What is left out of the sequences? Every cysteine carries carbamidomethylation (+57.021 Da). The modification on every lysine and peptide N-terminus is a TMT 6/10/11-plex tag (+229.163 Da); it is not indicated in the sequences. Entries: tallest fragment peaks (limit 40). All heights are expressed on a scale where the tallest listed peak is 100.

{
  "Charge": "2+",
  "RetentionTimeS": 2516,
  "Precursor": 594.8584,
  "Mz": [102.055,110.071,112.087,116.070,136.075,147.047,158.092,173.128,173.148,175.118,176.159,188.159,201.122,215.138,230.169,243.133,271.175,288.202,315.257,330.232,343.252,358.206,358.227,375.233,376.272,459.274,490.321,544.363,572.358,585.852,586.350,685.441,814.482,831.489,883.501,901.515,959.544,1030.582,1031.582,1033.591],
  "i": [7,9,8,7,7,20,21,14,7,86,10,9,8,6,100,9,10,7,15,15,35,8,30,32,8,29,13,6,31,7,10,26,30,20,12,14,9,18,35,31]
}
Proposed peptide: QTILESIR
Confidence: near certain
Not ruled out: none close
Mods: only the fixed ones | Precursor mass error: -4.6 ppm | Intensity explained: 70% | Bond coverage: 7 of 7 | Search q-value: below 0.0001 | Protein's organism: Mus musculus | Neutral mass: 1187.702 Da | Order taken from the database: none
Identified fragments: Imm-E (102.055), Imm-R-NH3 (112.087), y1-NH3 (158.092), int. SI-CO (173.128), y1 (175.118), int. SI (201.122), int. TI (215.138), intact tag (230.169), int. LE (243.133), y2-NH3 (271.175), y2 (288.202), a1 (330.232), y3-NH3 (358.206), b1 (358.227), y3 (375.233), b2 (459.274), a3 (544.363), b3 (572.358), parent-H2O++ (585.852), parent-NH3++ (586.350), b4 (685.441), b5 (814.482), y7 (831.489), b6-H2O (883.501), b6 (901.515)

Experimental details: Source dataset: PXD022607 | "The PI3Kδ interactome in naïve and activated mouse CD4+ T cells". The material is from Mus musculus. Recorded for this sample: material: CD4+ T cell blasts; extract: streptavidin affinity purification; mixed: p110δ-AviTag vs control pull-down, unstimulated vs TCR-stimulated. Protein cleavage by trypsin. Data were collected with HCD fragmentation on Q Exactive Plus.